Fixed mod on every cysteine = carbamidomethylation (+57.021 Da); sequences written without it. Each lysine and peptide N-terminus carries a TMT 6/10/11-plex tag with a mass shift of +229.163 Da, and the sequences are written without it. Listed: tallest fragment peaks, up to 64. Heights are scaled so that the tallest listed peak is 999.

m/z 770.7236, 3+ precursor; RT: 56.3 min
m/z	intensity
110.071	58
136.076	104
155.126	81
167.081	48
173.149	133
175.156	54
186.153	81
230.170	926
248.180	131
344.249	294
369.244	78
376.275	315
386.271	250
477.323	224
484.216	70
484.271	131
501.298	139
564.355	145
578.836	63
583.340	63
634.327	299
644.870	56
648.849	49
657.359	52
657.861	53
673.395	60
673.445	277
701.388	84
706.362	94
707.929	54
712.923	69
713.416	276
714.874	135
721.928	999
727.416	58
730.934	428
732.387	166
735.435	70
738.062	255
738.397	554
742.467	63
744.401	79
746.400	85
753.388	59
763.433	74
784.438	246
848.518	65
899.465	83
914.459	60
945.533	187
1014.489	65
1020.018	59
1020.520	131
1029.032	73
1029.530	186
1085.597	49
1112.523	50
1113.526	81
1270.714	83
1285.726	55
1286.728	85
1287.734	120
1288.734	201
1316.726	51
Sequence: RDVYLS(+79.97)PRDDGYSTK
Certainty: 99%
Mods: phosphorylation on S6
Molecular formula: C92[13C]8H159N24[15N]2O34P
Theoretical neutral mass: 2309.1459 Da
Intensity explained: 47%
Backbone bonds with an ion: 11 of 14
Order not fixed by the main ion series: V3-Y4, L5-S6, P7-R8
Fragment assignments:
* 136.076 = imm. Y
* 230.170 = whole tag
* 376.275 = y1
* 386.271 = b1
* 477.323 = y2
* 484.216 = int. PRDD
* 484.271 = b2-NH3
* 501.298 = b2
* 564.355 = y3
* 583.340 = b3-NH3
* 634.327 = y9²⁺
* 657.359 = b9-H3PO4²⁺
* 657.861 = b9-H3PO4²⁺ iso1
* 714.874 = b10-H3PO4²⁺
* 727.416 = y4
* 735.435 = a4
* 738.062 = parent-H3PO4³⁺
* 738.397 = parent-H3PO4³⁺ iso1
* 746.400 = b4-NH3
* 763.433 = b4
* 784.438 = y5
* 899.465 = y6
* 945.533 = b6-H3PO4
* 1014.489 = y7

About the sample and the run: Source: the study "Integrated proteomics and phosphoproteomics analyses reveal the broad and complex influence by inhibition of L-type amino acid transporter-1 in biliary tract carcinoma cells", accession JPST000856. This sample is of Homo sapiens origin. Recorded for this sample: strain: HuCCT1; material: biliary tract cancer cells; extract: IMAC phosphopeptide enrichment. Cleaved with trypsin. Acquired on Q Exactive.